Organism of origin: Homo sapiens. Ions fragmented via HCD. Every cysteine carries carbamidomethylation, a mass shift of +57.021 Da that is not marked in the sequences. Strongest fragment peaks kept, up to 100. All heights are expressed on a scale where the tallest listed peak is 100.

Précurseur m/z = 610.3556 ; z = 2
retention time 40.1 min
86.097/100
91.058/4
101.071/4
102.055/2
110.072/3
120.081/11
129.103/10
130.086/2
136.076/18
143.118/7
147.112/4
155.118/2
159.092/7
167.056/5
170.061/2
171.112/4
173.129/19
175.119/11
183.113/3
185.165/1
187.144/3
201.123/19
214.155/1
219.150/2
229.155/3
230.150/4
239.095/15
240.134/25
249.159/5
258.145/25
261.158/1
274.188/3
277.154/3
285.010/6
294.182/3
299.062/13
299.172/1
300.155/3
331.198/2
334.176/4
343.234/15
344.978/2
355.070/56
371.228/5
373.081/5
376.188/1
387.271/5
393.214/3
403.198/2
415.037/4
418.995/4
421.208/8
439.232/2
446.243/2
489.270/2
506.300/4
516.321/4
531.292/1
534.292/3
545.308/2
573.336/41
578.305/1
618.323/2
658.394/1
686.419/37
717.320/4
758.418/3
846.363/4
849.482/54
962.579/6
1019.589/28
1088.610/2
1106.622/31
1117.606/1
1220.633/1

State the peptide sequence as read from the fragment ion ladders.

For the precursor at m/z 610.3556 in charge state 2+, the neutral mass is 1218.697 Da.

y-ion series, C-terminus onward, starting at 19.018 (water plus a proton):
y1 175.119: +156.101 = R
y2 274.188: +99.069 = V
y3 387.271: +113.083 = L/I
y(n) 573.336: +186.065 = a gap that could be W, or A + D, or E + G
y(n) 686.419: +113.083 = L/I
y(n) 849.482: +163.063 = Y
y(n) 1019.589: +170.107 = a gap that could be A + V, or G + L/I
y(n) 1106.622: +87.033 = S
Last y ion to MH+: 113.08 = L/I

b ions read from the N-terminal end; the starting point is a proton (1.007):
b2 201.123: +200.116 = a gap that could be L/I + S, or T + V
b3 258.145: +57.022 = G
b4 371.228: +113.083 = L/I
b5 534.292: +163.064 = Y

Combined: LSGLYL[gap 186.065]LVR. These steps give only the mass of each gap. L stands for leucine or isoleucine, which have the same mass.

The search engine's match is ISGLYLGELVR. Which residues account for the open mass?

186.065: GE, 186.064 by calculation
Whole peptide: calculated 1218.697 Da, measured 1218.697.

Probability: 99%
Peak labels: imm(L/I) at 86.10 | y7+ at 849.48 | y5+ at 573.34 | y6+ at 686.42 | y10+ at 1106.62 | y9+ at 1019.59 | b3+ at 258.15 | b3-H2O+ at 240.13 | b2+ at 201.12 | a2+ at 173.13 | imm(Y) at 136.08 | a4+ at 343.23 | y1+ at 175.12 | internal SGLY at 421.21 | internal GL-CO at 143.12 | b4+ at 371.23 | internal LY-CO at 249.16 | y3+ at 387.27 | a5+ at 506.30 | internal GLY at 334.18 | internal GL at 171.11 | a3+ at 230.15 | b5+ at 534.29 | b2-H2O+ at 183.11 | internal LY at 277.15 | y2+ at 274.19 | internal LGE at 300.16 | y10-H2O+ at 1088.61 | imm(E) at 102.06